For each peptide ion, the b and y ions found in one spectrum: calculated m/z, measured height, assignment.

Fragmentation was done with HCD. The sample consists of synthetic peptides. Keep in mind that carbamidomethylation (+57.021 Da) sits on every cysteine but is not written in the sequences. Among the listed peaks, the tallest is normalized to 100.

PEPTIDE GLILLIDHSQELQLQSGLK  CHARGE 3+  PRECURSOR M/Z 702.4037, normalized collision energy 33
147.113 18 y1
171.113 29 b2
260.197 10 y2
284.197 100 b3
317.218 16 y3
397.281 35 b4
404.250 42 y4
443.771 2 y8²⁺
510.365 14 b5
532.309 25 y5
610.338 2 b11²⁺
645.393 56 y6
684.367 43 y12²⁺
741.881 33 y13²⁺
773.452 40 y7
798.423 48 y14²⁺
854.965 90 y15²⁺
886.536 28 y8
911.507 90 y16²⁺
968.049 25 y17²⁺
1015.578 24 y9
1090.625 7 b10
1143.637 17 y10
1219.668 19 b11
1230.669 36 y11
1332.752 2 b12
1367.728 8 y12
1482.755 6 y13

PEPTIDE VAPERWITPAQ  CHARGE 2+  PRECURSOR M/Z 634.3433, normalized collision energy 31
147.076 68 y1
171.113 21 b2
218.114 25 y2
315.166 100 y3
416.214 34 y4
549.291 35 y9²⁺
553.309 4 b5
739.389 13 b6
852.473 16 b7
871.478 4 y7
953.520 45 b8
1000.521 4 y8
1097.574 34 y9
1121.610 12 b10

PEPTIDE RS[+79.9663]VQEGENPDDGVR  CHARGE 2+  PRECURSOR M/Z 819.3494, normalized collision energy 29
175.119 22 y1
324.107 18 b2
331.209 100 y3
446.236 50 y4
551.234 8 b4
658.315 19 y6
680.276 18 b5
772.358 20 y7
866.340 13 b7
958.422 24 y9
980.383 14 b8
1087.465 8 y10
1192.463 17 b10
1215.524 7 y11
1307.490 39 b11
1314.592 18 y12
1463.580 6 b13

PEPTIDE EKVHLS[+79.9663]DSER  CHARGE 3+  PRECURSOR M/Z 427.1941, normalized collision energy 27
175.119 45 y1
196.100 3 y3²⁺
247.640 3 b4²⁺
258.145 3 b2
304.162 21 y2
357.213 7 b3
391.194 100 y3
393.655 17 y6²⁺
445.194 4 b7²⁺
462.185 58 y7²⁺
494.272 24 b4
506.221 52 y4
511.719 99 y8²⁺
575.766 20 y9²⁺
673.219 26 y5
786.303 8 y6
923.362 4 y7

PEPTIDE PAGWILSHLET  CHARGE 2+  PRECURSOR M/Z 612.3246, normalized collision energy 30
120.066 16 y1
169.097 100 b2
226.119 71 b3
249.108 8 y2
362.192 8 y3
412.198 64 b4
431.732 99 b8²⁺
488.274 31 b9²⁺
499.251 41 y4
525.282 35 b5
552.795 73 b10²⁺
586.283 50 y5
638.366 16 b6
699.367 48 y6
725.398 16 b7
812.451 47 y7
862.457 30 b8
975.541 13 b9
998.531 14 y8
1055.552 69 y9
1104.584 6 b10
1126.589 44 y10

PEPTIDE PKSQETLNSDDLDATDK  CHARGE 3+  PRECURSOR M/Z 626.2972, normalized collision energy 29
147.113 7 y1
226.155 19 b2
262.140 14 y2
285.648 2 b5²⁺
313.187 5 b3
336.172 11 b6²⁺
363.187 22 y3
392.714 12 b7²⁺
434.225 38 y4
449.735 21 b8²⁺
490.214 7 y9²⁺
493.251 13 b9²⁺
547.236 9 y10²⁺
549.251 74 y5
550.765 18 b10²⁺
570.288 18 b5
603.778 3 y11²⁺
608.278 21 b11²⁺
662.336 50 y6
671.336 44 b6
722.334 8 b13²⁺
777.362 82 y7
784.420 49 b7
865.889 3 b16²⁺
890.416 3 y16²⁺
892.389 73 y8
898.463 22 b8
979.421 100 y9
985.495 3 b9
1093.464 81 y10
1100.522 2 b10
1206.548 7 y11
1215.549 5 b11
1307.596 2 y12

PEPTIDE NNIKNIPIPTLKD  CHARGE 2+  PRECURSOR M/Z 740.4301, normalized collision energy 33
134.045 2 y1
229.093 83 b2
262.140 49 y2
342.177 31 b3
349.203 2 b6²⁺
375.224 14 y3
397.730 9 b7²⁺
470.272 4 b4
476.271 7 y4
502.798 2 b9²⁺
553.322 2 b10²⁺
569.845 3 y10²⁺
573.324 100 y5
584.315 22 b5
626.387 3 y11²⁺
683.409 5 y12²⁺
686.408 3 y6
697.399 40 b6
783.461 46 y7
794.452 10 b7
896.545 9 y8
907.536 33 b8
1004.589 2 b9
1010.588 17 y9
1105.636 5 b10
1138.683 27 y10
1218.720 7 b11
1251.767 5 y11

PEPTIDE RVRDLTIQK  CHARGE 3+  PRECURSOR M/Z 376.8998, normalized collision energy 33
147.113 19 y1
206.643 4 b3²⁺
256.177 3 b2
264.156 69 b4²⁺
275.171 3 y2
320.698 13 b5²⁺
371.222 100 b6²⁺
388.255 3 y3
412.278 2 b3
427.764 31 b7²⁺
489.303 2 y4
491.793 19 b8²⁺
527.305 4 b4
741.437 7 b6
854.521 3 b7

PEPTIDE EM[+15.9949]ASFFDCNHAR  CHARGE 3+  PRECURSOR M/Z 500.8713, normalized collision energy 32
175.119 22 y1
192.111 5 y3²⁺
246.156 27 y2
277.085 8 b2
329.148 28 y5²⁺
348.122 1 b3
383.215 24 y3
386.661 35 y6²⁺
460.196 86 y7²⁺
497.258 24 y4
533.730 60 y8²⁺
577.246 36 y9²⁺
612.764 26 y10²⁺
657.289 51 y5
772.315 100 y6
919.384 79 y7
1066.452 12 y8
1153.484 4 y9

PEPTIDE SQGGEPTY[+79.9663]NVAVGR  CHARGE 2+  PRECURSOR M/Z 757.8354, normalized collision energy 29
175.119 2 y1
216.098 20 b2
232.140 16 y2
273.119 6 b3
330.141 5 b4
331.209 7 y3
402.246 11 y4
459.183 12 b5
501.314 2 y5
528.747 61 y9²⁺
593.269 1 y10²⁺
615.357 4 y6
650.290 5 y12²⁺
714.319 1 y13²⁺
858.387 4 y7
959.435 3 y8
1056.487 100 y9
1113.425 2 b10
1185.530 4 y10
1242.551 6 y11
1299.573 25 y12

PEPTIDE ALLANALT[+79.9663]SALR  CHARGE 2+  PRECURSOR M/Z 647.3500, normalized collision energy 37
175.119 22 y1
185.128 100 b2
288.203 10 y2
298.213 44 b3
359.240 12 y3
369.250 4 b4
446.272 34 y4
463.229 1 y8²⁺
483.293 3 b5
554.330 4 b6
627.286 3 y5
740.370 5 y6
811.407 12 y7
925.450 14 y8
996.487 18 y9
1109.571 6 y10

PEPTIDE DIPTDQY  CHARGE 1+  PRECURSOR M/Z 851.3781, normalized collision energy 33
182.081 6 y1
229.118 3 b2
310.140 17 y2
425.167 13 y3
526.214 6 y4
623.267 100 y5